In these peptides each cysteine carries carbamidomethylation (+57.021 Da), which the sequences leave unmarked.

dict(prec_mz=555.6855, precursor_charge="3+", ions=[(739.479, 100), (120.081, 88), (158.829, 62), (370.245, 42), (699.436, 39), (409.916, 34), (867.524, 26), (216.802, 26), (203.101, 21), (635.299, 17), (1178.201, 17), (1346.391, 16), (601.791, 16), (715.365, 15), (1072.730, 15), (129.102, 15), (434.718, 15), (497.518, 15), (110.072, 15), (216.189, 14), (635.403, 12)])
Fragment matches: {"y7": 739.479, "y7^2": 370.245, "b7": 699.436, "y9": 867.524}
First choice: KVLSTAVVGAPLLLGAR
Estimated probability: 60%
Neutral mass: 1664.035 Da

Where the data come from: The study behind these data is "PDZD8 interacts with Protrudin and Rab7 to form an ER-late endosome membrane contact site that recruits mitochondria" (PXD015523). Taxonomy: Homo sapiens. Sample details: strain: HCT116; material: cells; treatment: DSP crosslinking; extract: immunoprecipitation, on-bead tryptic digest. Protease for the digest: trypsin. Acquisition was done on Q Exactive Plus. The peak lists were processed by MaxQuant, which moves fragments of known charge to their 1+ m/z.